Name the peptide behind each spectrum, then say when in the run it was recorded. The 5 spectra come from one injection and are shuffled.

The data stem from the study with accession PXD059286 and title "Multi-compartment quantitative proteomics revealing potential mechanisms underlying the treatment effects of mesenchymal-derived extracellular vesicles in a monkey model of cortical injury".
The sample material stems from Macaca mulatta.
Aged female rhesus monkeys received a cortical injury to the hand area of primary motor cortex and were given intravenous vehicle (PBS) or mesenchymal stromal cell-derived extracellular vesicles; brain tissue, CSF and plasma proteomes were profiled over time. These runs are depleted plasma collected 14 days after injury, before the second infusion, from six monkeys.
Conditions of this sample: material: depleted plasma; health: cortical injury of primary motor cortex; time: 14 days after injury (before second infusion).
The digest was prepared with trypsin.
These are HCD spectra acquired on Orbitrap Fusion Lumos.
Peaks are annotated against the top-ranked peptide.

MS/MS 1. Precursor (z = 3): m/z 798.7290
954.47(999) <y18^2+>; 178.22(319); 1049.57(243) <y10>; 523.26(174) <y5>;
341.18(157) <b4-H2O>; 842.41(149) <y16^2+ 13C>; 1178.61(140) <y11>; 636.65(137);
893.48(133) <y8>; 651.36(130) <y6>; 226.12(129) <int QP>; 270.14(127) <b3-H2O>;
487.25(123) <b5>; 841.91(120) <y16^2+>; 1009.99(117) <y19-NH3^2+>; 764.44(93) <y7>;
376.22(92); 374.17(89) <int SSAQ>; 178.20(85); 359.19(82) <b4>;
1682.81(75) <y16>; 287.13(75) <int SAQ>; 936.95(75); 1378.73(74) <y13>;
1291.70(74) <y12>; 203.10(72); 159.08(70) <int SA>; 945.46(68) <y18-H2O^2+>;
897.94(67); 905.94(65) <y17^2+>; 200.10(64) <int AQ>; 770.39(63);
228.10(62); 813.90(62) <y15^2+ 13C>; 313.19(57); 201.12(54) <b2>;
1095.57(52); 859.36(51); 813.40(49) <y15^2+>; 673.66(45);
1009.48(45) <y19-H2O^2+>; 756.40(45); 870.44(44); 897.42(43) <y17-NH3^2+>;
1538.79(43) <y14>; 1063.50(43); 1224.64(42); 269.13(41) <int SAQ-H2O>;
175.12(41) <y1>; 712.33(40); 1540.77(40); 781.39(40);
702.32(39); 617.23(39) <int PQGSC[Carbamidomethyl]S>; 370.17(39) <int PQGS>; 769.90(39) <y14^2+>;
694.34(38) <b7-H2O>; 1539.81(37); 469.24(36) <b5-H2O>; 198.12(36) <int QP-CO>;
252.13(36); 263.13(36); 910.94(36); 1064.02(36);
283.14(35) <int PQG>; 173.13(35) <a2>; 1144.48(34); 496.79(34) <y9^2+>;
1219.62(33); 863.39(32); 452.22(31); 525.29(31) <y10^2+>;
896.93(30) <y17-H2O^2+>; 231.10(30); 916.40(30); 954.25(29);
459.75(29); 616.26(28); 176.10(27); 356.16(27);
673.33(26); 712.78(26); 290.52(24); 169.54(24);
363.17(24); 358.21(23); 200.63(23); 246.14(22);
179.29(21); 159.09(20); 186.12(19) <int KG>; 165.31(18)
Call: LSSAQPQGSC[Carbamidomethyl]SLEGVEIKGGSFR (prob. 99%)
RT: 65.6 min

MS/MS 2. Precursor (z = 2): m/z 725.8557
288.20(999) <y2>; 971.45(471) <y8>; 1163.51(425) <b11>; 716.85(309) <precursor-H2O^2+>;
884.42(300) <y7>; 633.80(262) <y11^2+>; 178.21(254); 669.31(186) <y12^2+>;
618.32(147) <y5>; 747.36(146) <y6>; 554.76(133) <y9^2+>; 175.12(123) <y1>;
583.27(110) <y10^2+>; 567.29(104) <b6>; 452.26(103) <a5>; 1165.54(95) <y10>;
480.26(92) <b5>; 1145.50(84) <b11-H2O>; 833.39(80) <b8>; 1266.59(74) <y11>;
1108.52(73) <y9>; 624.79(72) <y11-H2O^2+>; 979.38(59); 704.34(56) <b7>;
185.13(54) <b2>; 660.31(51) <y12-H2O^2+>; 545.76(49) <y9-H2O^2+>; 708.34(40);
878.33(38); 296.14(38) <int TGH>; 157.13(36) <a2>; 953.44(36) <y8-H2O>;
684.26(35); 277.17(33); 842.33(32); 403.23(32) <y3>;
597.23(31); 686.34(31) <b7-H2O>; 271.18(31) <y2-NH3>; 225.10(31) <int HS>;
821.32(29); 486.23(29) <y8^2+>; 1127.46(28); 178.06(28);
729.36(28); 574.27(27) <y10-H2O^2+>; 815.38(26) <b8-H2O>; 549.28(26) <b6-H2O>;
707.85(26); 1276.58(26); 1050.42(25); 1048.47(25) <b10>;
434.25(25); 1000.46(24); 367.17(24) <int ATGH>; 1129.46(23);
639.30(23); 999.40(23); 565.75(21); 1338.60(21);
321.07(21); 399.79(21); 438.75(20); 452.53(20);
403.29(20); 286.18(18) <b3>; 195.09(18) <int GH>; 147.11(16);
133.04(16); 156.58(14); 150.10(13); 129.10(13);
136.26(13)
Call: IATGHSHESQDLR (prob. 99%)
RT: 22.8 min

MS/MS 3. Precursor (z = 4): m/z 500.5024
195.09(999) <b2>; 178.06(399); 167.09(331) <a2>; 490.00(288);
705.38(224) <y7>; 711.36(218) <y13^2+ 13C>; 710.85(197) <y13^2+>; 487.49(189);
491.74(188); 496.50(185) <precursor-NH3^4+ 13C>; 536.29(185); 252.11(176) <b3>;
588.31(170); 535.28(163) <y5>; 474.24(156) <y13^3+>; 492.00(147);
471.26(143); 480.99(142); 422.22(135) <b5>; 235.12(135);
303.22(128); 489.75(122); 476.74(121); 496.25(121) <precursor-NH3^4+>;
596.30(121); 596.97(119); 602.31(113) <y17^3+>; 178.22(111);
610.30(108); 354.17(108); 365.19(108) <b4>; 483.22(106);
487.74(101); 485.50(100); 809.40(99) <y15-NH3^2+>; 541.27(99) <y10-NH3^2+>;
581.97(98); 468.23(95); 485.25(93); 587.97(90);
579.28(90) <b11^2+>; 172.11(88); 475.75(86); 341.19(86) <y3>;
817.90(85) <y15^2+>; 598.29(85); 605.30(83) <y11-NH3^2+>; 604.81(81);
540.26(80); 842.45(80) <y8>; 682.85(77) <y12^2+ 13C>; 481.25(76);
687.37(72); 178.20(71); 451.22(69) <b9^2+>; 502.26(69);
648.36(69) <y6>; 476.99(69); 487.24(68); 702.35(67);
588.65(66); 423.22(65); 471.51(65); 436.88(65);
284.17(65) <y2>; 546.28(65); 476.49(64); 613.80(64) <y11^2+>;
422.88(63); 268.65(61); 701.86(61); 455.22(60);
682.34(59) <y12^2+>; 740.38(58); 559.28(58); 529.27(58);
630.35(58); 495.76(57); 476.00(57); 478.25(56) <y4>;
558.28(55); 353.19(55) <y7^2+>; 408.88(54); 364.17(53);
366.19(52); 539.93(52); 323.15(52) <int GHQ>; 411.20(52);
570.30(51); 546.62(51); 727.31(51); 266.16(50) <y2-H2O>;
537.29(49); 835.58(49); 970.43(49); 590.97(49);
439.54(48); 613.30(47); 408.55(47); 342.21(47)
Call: GHGLGR[Deamidated]GHQQQHGLGHGHK (prob. 85%)
RT: 19.3 min

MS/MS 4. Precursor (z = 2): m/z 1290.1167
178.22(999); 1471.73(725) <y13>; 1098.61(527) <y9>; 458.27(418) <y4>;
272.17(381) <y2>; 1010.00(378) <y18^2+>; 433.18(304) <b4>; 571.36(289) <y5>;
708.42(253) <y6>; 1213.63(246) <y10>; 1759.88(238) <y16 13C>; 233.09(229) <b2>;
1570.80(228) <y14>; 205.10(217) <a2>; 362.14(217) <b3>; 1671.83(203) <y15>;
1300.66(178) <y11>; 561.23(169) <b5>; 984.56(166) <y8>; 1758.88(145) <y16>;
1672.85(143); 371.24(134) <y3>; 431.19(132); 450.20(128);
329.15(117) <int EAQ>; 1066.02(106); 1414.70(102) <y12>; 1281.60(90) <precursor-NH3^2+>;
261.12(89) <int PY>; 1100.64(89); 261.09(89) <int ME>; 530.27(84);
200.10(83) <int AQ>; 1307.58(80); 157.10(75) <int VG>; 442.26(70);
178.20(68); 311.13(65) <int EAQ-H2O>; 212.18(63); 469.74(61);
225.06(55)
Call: TMEAQPYSTVGNSN[Deamidated]NYLHLSVPR (prob. 95%)
RT: 89.6 min

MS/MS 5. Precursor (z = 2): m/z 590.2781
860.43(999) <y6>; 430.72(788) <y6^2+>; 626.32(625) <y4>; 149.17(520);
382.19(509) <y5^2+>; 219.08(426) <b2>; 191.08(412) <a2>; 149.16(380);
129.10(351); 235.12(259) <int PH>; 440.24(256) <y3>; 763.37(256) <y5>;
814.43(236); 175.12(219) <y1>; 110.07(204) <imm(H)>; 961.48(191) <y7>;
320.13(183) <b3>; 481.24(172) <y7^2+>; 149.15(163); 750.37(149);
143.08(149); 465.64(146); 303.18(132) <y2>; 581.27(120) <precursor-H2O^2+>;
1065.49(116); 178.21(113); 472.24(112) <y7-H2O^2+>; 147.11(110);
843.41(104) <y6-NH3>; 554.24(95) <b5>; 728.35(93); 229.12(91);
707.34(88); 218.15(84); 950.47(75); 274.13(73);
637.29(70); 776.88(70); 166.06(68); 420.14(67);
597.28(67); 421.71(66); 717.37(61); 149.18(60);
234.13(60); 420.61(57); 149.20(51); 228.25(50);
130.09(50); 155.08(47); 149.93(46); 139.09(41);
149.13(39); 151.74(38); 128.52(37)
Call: SMTPHWHQR (prob. 99%)
RT: 47.6 min